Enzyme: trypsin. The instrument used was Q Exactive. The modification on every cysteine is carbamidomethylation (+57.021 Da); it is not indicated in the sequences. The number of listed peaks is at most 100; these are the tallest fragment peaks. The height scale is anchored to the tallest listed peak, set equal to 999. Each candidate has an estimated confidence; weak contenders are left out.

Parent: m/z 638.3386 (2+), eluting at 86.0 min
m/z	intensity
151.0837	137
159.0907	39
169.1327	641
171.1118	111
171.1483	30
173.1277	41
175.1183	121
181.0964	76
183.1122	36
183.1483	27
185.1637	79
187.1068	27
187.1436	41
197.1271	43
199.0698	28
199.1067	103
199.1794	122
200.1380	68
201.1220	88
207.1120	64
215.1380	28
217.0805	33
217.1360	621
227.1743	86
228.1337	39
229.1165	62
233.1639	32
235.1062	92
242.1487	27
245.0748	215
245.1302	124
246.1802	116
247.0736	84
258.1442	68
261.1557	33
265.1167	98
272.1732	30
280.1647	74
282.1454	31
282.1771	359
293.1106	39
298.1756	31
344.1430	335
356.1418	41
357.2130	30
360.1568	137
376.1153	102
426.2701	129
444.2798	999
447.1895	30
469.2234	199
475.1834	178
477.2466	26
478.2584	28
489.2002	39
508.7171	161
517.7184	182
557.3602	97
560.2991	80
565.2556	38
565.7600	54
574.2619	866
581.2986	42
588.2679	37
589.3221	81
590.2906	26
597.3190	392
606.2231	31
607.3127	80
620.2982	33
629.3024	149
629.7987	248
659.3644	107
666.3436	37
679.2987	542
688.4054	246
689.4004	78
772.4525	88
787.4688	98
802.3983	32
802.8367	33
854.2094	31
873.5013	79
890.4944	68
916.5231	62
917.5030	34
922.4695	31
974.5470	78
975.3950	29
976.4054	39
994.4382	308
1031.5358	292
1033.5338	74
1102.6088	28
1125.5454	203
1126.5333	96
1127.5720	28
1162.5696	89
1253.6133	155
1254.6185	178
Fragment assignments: 246.1802: y(2)+, 444.2798: y(4)+, 557.3602: y(5)+, 688.4054: y(6)+, 787.4688: y(7)+, 916.5231: y(8)+, 1031.5358: y(9)+, 1162.5696: y(10)+, 245.1302: b(2)+, 360.1568: b(3)+, 489.2002: b(4)+, 588.2679: b(5)+, 426.2701: y(4)-H2O+, 217.1360: a(2)+, 280.1647: PTV-H2O internal, 298.1756: PTV internal, 344.1430: DEV internal, 376.1153: MDE internal, 475.1834: MDEV internal
Rank 1: IMDEVMIPTVK
Chance of being right: 99%
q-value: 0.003
Measured neutral mass: 1274.663 Da
Residues the ladder does not order: P8-T9, V10-K11